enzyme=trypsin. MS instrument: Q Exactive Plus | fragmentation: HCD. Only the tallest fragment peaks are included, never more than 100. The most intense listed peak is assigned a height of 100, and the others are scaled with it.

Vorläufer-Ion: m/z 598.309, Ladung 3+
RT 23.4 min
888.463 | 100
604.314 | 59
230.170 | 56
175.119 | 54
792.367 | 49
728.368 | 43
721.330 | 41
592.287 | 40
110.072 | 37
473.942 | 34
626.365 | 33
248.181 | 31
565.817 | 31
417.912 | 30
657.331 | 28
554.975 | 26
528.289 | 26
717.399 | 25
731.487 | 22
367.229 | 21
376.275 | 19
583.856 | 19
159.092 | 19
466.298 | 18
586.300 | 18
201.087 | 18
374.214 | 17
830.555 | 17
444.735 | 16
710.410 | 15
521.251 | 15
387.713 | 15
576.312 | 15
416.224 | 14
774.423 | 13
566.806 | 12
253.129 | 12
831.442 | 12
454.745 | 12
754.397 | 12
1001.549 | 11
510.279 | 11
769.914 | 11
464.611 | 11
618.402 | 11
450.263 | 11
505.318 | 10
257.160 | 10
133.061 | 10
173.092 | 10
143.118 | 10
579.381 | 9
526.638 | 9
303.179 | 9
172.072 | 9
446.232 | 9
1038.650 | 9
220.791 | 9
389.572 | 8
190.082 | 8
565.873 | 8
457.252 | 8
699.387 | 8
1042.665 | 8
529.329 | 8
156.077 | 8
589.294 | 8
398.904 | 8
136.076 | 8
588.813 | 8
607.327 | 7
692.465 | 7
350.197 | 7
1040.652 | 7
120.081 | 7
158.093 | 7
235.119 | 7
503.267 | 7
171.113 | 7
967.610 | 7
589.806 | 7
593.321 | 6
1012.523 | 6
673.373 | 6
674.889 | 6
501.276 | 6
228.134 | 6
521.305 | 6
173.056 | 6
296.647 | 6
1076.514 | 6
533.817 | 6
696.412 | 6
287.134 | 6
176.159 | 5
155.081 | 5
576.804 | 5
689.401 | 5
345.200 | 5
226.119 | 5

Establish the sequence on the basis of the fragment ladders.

Precursor at m/z 598.309 and 3+, hence neutral mass 1791.905 Da.

With water plus a proton (19.018) as the starting point, the y ladder from the C-terminus reads:
y1 175.119: +156.101 = R
y2 303.179: +128.060 = Q
y3 374.214: +71.035 = A
y4 521.251: +147.037 = M(+15.99)
y5 592.287: +71.036 = A
y6 721.330: +129.043 = E
y7 792.367: +71.037 = A
y? 1076.514: +284.147 = a gap consistent with F + H, or Q + R
Last y ion to MH+: 716.40 = a gap, not read here

b ladder, read from the N-terminal end, beginning with a proton (1.007):
b? 503.267: +502.260 = a gap consistent with C(+57.02) + L/I, or S + W, after taking off the terminal +229.16
b? 604.314: +101.047 = T
b? 717.399: +113.085 = L/I
b? 774.423: +57.024 = G
b? 831.442: +57.019 = G
b? 888.463: +57.021 = G
b? 1001.549: +113.086 = L/I

These steps get as far as (502.260 Da)TLGGGLAEAM(ox)AQR, leaving the gaps open. L is written for L/I.

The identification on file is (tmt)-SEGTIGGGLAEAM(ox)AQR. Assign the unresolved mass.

502.260 Da is (tmt)-SEG, whose residues add up to 502.259.
Total: 1791.899 Da calculated, 1791.905 Da from the precursor.

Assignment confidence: confident
Peak identities: 175.119 -> y1, 303.179 -> y2, 374.214 -> y3, 521.251 -> y4, 592.287 -> y5, 296.647 -> y5²⁺, 721.330 -> y6, 792.367 -> y7, 1076.514 -> y11, 503.267 -> b3, 604.314 -> b4, 717.399 -> b5, 774.423 -> b6, 831.442 -> b7, 888.463 -> b8, 1001.549 -> b9, 158.093 -> y1-NH3, 457.252 -> y4-CH4SO, 528.289 -> y5-CH4SO, 657.331 -> y6-CH4SO, 728.368 -> y7-CH4SO, 1012.523 -> y11-CH4SO, 586.300 -> b4-H2O, 699.387 -> b5-H2O, 689.401 -> a5, 172.072 -> GGG internal, 228.134 -> IGG internal, 230.170 -> tag ion